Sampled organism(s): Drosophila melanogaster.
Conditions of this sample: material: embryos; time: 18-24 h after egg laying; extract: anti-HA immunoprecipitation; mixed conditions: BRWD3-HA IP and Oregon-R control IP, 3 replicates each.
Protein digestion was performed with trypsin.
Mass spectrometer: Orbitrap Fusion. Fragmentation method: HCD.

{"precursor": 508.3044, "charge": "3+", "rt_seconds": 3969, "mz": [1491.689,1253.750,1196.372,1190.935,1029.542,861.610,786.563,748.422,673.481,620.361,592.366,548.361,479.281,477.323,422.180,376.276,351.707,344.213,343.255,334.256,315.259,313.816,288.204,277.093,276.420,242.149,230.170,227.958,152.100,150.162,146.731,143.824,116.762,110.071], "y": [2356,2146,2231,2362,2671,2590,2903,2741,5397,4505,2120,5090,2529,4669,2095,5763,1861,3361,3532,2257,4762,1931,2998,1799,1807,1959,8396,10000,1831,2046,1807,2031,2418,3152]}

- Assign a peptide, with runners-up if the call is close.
  (+229.16)-NYLQNLATK(+229.16)
Assignment confidence: 0.99

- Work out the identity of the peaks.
  376.276 -> y1 | 477.323 -> y2 | 548.361 -> y3 | 344.213 -> b1 | 620.361 -> b3 | 748.422 -> b4 | 479.281 -> a2 | 592.366 -> a3 | 230.170 -> intact tag

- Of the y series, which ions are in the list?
  y1, y2 and y3.

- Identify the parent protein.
  Tiggrin (Tig, Q9VMD9), residues 595 to 603.

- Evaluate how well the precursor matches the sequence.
  The m/z calculates to 508.3046, so the error is -0.5 ppm.

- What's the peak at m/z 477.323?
  The ion at m/z 477.323 is y2, corresponding to the last 2 residues (TK), charge 1+.